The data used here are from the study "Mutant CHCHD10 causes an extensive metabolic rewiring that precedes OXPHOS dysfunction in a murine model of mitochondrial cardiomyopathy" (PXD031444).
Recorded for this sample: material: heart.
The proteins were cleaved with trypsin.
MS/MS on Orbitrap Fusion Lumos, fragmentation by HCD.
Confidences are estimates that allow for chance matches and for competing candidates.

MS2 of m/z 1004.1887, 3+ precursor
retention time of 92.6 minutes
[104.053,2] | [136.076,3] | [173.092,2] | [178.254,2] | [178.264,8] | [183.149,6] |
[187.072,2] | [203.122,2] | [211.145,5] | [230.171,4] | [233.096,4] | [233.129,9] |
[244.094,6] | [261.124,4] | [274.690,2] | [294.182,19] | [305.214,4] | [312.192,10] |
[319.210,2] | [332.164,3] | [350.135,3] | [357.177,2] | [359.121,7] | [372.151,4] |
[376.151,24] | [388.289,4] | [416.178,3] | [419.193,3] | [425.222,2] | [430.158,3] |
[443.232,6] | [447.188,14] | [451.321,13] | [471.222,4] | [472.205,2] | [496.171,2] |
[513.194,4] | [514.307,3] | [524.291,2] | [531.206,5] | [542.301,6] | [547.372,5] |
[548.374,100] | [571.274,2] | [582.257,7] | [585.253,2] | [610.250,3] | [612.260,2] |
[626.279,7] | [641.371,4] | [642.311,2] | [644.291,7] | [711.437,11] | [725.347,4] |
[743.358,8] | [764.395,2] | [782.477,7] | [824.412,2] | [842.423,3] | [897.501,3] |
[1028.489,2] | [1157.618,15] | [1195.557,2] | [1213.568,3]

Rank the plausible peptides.
TADQDLVVDAGQPLTMVVPYDAYPK(+304.21) (confident, 99%)

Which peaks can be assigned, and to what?
y2 = 548.374, int. PYD = 376.151, int. PLT-H2O = 294.182, y7 = 1157.618, int. PYDA = 447.188, y1 = 451.321, y3 = 711.437, int. PLT = 312.192, int. PY-CO = 233.129, b7 = 743.358, y4 = 782.477, int. DQD = 359.121, b6 = 644.291, b6-H2O = 626.279, int. PL-CO = 183.149, int. PLTMV = 542.301, int. DQ = 244.094, int. PLTM = 443.232, b5 = 531.206, int. PL = 211.145, int. PY = 261.124, int. TM = 233.096, b5-H2O = 513.194, b7-H2O = 725.347, int. PLTMVV = 641.371, int. DAGQ = 372.151, cleaved tag = 305.214, int. PYDAY = 610.250, immonium Y = 136.076, b12 = 1213.568, int. YDA = 350.135, b8 = 842.423, y5 = 897.501, b4 = 416.178, int. ADQD = 430.158, int. TMV = 332.164, int. DQDL = 472.205, int. QDL = 357.177, y2++ = 274.690, b2 = 173.092, b8-H2O = 824.412, int. AD = 187.072, b10 = 1028.489, immonium M = 104.053, b12-H2O = 1195.557

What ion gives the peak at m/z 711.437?
The ion y3 gives the peak at m/z 711.437; it corresponds to the last 3 residues (YPK), charge 1+.